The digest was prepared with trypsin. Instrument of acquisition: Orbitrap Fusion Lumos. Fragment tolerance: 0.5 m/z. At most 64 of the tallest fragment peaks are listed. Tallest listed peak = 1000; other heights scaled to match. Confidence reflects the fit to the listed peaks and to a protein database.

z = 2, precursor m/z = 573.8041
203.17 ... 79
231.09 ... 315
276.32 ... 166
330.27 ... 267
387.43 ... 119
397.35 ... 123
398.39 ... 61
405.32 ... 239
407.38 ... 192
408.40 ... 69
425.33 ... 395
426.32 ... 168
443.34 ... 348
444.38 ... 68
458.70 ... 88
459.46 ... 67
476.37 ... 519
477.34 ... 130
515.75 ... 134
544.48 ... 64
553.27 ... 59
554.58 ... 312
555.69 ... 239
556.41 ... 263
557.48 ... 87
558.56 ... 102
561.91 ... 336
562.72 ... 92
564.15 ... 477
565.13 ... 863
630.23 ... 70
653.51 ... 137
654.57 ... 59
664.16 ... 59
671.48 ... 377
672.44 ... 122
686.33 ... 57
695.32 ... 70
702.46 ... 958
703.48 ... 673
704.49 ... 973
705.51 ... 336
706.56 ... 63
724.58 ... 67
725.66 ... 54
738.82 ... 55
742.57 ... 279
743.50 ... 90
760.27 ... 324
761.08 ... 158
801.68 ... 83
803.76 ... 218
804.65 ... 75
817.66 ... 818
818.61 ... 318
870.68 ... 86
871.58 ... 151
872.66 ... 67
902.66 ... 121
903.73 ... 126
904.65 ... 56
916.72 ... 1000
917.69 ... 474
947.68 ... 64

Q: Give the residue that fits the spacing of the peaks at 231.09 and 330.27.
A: Between the peaks lies a gap of 99.18, matching valine (V), for which the residue mass is 99.07.

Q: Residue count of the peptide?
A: Length: 10 residues.

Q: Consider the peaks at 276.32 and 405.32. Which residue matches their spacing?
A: It works out to 129.00, which fits glutamate (E) (residue mass 129.04).

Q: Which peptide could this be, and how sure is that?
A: TEVLEVAETR
Conf.: 99%
Other possibilities: nothing close

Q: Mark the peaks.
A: 276.32 is y2 | 405.32 is y3 | 476.37 is y4 | 704.49 is y6 | 817.66 is y7 | 916.72 is y8 | 231.09 is b2 | 330.27 is b3 | 443.34 is b4 | 671.48 is b6 | 742.57 is b7 | 871.58 is b8 | 425.33 is b4-H2O | 653.51 is b6-H2O | 724.58 is b7-H2O | 203.17 is a2 | 544.48 is a5 | 565.13 is prec-H2O²⁺ | 444.38 is b4+i | 477.34 is y4+i | 654.57 is b6-H2O+i | 672.44 is b6+i | 705.51 is y6+i | 743.50 is b7+i | 818.61 is y7+i | 872.66 is b8+i | 917.69 is y8+i

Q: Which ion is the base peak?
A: m/z 916.72: y8, the last 8 residues (VLEVAETR), charge 1+.

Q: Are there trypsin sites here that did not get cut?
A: None.

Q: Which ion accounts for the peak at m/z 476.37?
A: The identity of the m/z 476.37 peak is y4: the last 4 residues (AETR), charge 1+.